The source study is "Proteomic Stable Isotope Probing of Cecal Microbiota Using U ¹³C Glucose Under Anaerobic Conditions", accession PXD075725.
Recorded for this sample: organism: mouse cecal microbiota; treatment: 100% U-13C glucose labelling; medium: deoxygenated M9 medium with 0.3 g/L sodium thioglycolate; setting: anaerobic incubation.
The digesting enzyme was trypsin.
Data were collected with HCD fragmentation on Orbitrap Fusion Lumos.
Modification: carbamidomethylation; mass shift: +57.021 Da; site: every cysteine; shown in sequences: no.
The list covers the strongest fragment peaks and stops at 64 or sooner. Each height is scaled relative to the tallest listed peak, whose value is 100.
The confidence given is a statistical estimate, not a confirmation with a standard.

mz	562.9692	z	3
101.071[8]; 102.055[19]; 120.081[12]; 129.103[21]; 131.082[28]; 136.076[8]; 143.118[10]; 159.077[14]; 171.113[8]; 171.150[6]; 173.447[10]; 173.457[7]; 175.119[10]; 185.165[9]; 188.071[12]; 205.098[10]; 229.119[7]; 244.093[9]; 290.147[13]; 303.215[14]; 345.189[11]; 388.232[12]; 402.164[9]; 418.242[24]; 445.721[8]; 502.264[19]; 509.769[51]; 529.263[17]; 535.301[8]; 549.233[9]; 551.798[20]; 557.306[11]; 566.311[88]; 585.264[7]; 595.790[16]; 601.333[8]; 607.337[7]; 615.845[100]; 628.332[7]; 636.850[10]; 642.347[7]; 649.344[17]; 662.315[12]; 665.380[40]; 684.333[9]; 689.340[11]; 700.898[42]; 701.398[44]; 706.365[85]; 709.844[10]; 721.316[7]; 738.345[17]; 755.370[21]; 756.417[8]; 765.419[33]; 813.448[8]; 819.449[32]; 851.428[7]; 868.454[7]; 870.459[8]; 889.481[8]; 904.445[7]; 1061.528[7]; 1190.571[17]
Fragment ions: Imm-E (102.06), Imm-F (120.08), y1 (175.12), y3 (388.23), y4 (535.30), b5 (585.26), y5 (649.34), b6 (684.33), y6-NH3 (689.34), y6 (706.37), b7-NH3 (738.35), b7 (755.37), y7 (819.45), b8-NH3 (851.43), b8 (868.45)
Possible identities:
1) NNNELVAILGNFVNR	very high, 99%
Modifications: none
Molecular formula: C73H119N23O23
Precursor error: +0.5 ppm
Share of listed intensity explained: 24%
Cleavages seen: 9 of 14
Precursor neutral mass: 1685.886 Da